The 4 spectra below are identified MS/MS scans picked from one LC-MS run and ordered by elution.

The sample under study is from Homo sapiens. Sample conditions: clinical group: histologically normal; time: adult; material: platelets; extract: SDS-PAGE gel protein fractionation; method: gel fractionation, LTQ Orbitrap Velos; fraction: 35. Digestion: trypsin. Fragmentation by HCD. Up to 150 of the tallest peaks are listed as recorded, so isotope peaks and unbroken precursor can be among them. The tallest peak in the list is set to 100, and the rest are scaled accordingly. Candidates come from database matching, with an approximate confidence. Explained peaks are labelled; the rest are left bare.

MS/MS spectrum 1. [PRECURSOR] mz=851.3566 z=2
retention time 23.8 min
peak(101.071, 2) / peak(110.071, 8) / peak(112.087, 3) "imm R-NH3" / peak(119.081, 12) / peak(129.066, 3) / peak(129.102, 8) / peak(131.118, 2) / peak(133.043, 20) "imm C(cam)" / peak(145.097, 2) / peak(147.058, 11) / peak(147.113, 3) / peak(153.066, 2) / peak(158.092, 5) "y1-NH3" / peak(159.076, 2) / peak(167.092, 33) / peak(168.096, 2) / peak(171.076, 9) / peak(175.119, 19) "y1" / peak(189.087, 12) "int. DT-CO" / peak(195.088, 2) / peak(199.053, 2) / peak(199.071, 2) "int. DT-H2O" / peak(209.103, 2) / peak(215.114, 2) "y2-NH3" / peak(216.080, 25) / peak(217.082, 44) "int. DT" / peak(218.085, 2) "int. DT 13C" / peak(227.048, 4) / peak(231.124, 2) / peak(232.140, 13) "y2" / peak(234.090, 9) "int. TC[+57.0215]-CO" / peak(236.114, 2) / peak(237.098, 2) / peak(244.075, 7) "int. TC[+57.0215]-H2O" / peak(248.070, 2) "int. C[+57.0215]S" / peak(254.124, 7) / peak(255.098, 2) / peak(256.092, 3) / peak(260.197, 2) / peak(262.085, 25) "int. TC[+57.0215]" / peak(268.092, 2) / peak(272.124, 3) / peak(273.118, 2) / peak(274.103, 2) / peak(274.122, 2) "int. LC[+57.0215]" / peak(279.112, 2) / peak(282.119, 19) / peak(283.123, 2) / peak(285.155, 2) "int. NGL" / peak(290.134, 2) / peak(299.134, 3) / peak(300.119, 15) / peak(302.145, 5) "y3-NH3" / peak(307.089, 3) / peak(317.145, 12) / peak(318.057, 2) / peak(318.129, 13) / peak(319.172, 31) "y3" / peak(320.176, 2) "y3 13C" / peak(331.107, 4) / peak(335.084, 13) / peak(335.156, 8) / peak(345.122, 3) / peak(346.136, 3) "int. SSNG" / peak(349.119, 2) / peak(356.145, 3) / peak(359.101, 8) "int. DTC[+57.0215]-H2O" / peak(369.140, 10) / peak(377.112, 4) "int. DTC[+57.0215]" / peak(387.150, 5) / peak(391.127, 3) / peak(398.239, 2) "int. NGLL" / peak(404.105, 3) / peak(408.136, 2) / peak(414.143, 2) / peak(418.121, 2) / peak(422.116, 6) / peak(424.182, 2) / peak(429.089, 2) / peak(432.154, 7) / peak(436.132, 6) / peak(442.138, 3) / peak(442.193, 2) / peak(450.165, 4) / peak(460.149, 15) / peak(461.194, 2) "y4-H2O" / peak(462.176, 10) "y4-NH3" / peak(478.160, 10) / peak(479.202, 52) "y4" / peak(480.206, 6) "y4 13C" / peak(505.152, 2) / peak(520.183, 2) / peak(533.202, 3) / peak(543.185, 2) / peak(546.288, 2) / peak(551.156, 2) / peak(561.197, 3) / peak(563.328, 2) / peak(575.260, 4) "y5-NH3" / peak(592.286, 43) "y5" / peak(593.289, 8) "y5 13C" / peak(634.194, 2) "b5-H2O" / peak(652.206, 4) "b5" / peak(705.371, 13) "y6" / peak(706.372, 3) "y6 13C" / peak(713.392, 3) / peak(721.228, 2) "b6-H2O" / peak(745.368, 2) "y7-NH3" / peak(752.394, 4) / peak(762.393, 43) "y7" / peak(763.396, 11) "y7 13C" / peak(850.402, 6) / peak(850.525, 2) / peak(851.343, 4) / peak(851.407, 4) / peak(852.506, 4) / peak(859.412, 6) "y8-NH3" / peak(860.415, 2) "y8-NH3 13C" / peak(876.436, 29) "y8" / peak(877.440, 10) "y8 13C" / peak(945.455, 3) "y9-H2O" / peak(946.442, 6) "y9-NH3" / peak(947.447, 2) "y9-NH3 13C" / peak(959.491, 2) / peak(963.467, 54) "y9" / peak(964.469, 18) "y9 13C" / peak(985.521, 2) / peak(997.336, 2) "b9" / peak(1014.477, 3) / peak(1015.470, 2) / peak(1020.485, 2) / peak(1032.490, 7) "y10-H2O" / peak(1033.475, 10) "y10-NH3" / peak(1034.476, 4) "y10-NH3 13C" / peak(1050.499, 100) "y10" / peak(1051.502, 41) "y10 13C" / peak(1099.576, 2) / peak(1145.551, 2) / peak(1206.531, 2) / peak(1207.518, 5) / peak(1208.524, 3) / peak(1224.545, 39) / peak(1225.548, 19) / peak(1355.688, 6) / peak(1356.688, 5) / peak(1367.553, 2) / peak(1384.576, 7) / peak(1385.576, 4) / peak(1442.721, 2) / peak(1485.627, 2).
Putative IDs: {"[+43.0058]-TDTC[+57.0215]MSSNGLLC[+57.0215]SGR": "99%"}
Modified residues: carbamylation on the N-terminus, carbamidomethylation on C4 and carbamidomethylation on C12 | Formula: C63H108N22O27S3 | Calculated mass: 1700.6916 Da | Stretches of unproven order: T1-M5

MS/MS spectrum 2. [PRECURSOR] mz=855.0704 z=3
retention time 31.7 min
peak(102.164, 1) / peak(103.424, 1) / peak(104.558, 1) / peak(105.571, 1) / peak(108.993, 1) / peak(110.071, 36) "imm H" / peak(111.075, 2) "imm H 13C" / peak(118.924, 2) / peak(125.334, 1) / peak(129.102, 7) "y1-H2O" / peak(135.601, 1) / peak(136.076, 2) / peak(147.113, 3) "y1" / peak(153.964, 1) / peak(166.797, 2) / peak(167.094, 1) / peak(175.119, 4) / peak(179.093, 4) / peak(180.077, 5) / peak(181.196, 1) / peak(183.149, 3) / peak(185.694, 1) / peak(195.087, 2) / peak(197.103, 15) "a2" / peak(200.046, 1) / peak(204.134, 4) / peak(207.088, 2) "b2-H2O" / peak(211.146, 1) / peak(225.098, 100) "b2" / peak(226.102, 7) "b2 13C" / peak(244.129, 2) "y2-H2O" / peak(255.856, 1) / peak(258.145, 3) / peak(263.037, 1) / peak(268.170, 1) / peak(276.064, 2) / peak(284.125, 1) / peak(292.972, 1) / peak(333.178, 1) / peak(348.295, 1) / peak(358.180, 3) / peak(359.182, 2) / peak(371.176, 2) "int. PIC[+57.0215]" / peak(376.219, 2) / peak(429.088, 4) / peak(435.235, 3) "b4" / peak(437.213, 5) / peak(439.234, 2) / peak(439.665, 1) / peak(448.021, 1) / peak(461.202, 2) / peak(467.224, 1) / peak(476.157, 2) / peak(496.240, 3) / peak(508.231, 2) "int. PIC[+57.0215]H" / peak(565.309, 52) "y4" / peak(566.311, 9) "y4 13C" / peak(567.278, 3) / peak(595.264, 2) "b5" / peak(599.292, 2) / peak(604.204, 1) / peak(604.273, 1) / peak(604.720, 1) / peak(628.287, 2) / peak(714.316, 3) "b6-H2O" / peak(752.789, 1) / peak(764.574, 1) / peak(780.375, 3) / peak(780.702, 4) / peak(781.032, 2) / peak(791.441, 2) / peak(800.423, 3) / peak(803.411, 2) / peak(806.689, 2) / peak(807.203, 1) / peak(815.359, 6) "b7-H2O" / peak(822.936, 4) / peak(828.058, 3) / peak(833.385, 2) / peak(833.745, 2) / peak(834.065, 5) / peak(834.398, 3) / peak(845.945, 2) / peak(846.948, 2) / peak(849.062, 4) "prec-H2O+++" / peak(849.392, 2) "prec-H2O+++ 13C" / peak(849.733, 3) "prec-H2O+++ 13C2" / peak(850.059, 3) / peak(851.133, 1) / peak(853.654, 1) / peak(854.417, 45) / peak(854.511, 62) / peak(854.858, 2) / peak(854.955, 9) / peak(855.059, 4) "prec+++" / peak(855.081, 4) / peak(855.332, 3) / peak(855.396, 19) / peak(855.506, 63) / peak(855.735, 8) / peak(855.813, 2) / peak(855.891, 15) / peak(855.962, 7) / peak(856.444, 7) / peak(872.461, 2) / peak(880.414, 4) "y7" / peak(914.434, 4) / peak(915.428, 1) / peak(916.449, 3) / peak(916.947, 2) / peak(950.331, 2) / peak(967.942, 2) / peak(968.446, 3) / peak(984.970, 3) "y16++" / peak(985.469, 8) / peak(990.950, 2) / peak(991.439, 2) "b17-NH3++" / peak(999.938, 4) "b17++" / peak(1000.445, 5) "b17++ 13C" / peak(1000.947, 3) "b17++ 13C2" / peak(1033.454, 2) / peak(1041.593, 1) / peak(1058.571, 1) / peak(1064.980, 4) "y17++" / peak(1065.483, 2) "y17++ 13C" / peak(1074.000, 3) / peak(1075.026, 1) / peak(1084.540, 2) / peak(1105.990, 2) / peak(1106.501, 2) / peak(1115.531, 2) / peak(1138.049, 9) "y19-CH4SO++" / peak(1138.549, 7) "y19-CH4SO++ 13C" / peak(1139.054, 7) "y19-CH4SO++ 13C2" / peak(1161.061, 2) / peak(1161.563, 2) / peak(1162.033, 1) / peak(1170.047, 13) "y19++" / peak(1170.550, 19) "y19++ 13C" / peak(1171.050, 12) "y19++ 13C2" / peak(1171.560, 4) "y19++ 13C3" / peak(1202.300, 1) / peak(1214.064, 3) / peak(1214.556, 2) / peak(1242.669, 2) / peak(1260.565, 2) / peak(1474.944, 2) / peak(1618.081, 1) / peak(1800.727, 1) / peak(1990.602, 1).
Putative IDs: {"HSPIC[+57.0215]HTTM[+15.9949]AFLRDEADFRDK": "90%"}
Modified residues: carbamidomethylation on C5 and oxidation on M9 | Formula: C109H167N33O35S2 | Calculated mass: 2562.1744 Da | Stretches of unproven order: H1-S2, P3-I4, H6-D14, E15-D17, F18-D20

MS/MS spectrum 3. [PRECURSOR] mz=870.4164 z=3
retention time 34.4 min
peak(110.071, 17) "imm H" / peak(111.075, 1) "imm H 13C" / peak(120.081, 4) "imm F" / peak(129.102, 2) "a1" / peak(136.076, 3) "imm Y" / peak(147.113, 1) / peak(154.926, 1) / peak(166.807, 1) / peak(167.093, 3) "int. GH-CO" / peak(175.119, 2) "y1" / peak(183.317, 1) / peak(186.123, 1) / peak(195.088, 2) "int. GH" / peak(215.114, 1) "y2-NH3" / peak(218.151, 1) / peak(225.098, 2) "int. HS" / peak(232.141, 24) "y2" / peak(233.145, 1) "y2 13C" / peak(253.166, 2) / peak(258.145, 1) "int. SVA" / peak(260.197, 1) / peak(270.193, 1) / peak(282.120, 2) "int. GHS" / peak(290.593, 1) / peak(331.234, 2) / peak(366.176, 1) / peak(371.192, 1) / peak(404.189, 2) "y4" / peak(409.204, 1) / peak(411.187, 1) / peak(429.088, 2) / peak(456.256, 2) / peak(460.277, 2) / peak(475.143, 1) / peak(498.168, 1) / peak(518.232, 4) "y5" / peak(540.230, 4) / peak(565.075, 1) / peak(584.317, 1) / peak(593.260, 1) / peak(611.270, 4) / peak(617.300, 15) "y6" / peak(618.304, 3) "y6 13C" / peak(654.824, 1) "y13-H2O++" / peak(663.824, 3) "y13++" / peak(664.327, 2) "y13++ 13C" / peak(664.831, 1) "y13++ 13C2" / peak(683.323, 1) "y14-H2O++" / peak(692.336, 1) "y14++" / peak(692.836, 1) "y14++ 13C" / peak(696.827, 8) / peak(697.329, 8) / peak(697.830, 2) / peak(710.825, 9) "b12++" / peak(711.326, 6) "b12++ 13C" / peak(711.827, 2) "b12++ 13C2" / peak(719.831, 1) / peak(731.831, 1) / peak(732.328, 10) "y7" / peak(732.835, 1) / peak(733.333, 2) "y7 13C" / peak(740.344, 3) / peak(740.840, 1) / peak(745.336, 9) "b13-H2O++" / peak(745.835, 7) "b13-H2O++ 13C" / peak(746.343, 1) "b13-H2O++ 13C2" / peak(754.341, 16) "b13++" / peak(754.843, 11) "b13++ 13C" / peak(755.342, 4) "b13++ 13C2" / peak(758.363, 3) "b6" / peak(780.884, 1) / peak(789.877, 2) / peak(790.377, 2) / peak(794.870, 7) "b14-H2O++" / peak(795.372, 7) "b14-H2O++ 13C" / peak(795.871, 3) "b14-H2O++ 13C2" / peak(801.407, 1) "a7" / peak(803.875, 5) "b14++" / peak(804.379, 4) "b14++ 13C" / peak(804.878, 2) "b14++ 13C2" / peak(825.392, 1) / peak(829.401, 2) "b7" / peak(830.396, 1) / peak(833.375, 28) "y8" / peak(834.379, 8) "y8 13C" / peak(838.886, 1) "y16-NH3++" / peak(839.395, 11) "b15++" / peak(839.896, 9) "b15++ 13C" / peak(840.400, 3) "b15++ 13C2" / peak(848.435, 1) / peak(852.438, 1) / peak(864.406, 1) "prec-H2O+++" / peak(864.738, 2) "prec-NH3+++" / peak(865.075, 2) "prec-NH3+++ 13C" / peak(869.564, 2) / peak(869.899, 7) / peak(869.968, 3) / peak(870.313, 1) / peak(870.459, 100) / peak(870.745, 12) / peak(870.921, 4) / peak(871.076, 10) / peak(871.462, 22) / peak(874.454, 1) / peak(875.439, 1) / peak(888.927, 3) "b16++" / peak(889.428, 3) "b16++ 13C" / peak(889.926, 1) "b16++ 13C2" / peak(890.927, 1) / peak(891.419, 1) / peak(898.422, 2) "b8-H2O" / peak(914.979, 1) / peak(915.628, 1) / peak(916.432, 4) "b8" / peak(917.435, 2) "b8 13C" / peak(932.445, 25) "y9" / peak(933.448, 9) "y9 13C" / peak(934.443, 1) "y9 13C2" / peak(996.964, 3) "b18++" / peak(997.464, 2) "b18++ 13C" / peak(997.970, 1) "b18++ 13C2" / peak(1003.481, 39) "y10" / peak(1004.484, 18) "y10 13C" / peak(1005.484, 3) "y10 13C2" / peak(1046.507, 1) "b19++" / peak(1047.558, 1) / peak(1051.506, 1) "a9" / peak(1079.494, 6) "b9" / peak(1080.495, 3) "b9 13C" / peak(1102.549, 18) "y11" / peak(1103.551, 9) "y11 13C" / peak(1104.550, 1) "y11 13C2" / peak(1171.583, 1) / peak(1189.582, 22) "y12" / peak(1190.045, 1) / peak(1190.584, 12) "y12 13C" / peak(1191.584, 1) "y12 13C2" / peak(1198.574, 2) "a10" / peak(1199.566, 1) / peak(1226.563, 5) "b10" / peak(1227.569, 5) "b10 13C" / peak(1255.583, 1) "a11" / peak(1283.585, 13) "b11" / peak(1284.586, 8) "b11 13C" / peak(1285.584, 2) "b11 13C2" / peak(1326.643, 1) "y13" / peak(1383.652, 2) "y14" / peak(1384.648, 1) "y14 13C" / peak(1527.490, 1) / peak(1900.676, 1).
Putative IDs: {"[+43.0058]-LRGEQMASYFGHSVAVTDVNGDGR": "99%"}
Modified residues: carbamylation on the N-terminus | Formula: C109H169N35O38S | Calculated mass: 2608.2088 Da | Stretches of unproven order: L1-M6, G21-D22

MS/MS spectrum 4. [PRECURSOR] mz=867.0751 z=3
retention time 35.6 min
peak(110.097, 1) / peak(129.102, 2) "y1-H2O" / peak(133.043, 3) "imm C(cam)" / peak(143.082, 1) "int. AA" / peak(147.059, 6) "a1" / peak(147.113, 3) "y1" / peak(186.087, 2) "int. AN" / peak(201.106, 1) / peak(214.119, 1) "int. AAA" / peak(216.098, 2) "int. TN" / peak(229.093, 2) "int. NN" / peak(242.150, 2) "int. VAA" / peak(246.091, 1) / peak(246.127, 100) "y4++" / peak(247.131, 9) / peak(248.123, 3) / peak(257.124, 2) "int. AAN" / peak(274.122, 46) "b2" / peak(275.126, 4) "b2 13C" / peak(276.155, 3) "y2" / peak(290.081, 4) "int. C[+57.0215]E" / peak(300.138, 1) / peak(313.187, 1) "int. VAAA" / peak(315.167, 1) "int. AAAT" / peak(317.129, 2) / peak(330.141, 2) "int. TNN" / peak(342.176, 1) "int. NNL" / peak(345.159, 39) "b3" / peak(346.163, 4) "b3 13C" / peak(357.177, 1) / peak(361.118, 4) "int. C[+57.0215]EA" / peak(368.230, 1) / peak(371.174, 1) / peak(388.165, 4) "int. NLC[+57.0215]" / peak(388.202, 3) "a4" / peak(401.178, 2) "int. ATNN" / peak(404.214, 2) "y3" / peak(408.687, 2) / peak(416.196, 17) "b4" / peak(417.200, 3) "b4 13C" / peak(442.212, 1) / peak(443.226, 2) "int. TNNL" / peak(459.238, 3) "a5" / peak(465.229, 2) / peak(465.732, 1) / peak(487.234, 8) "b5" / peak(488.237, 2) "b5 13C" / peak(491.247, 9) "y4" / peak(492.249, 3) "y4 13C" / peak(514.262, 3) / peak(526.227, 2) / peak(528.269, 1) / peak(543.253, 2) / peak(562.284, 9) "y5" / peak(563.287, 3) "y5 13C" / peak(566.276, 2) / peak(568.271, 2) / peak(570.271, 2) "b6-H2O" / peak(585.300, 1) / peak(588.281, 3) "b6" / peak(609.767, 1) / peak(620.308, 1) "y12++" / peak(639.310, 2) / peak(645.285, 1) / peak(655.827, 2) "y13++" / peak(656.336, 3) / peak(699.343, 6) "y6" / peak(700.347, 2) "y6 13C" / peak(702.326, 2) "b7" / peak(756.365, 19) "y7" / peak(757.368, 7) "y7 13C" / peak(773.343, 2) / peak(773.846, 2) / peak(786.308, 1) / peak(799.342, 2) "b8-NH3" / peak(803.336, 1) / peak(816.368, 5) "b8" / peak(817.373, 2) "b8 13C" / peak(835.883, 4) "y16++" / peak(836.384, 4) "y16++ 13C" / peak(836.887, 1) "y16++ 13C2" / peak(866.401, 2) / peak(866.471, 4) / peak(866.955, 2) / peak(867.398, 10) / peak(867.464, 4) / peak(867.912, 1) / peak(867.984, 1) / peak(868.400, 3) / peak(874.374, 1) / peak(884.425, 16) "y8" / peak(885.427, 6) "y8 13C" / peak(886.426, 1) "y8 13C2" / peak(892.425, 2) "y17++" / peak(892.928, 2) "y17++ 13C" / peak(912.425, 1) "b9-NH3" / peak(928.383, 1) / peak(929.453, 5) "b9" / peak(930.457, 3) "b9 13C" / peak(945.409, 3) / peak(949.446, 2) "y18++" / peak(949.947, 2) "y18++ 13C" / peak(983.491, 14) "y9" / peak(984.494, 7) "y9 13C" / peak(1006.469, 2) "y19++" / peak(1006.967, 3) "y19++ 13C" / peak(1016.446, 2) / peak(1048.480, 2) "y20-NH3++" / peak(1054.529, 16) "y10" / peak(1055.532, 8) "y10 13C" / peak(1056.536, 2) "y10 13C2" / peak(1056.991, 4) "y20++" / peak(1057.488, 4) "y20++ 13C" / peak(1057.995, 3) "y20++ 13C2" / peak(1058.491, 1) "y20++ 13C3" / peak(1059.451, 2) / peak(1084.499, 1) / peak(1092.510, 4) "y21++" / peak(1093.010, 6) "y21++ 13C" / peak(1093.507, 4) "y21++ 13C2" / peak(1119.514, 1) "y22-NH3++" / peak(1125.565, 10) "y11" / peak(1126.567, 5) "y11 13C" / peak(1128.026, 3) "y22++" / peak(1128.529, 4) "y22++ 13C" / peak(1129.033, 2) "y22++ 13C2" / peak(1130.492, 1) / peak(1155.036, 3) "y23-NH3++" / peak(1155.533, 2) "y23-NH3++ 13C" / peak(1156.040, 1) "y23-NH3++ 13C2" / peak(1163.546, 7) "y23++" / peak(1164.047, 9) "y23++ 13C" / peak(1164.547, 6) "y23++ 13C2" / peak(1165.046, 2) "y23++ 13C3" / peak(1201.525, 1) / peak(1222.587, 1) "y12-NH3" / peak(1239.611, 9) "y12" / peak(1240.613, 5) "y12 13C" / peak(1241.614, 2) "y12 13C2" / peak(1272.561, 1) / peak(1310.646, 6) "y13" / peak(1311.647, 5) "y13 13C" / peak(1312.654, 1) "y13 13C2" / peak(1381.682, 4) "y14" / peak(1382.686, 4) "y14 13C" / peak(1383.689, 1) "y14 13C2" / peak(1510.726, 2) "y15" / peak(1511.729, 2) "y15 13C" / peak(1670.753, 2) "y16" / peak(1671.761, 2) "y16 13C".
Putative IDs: {"[+43.0058]-MVAAATNNLC[+57.0215]EAANAAVQGHASQEK": "99%"}
Modified residues: carbamylation on the N-terminus and carbamidomethylation on C10 | Formula: C104H171N35O39S2 | Calculated mass: 2598.1915 Da | Stretches of unproven order: M1-V2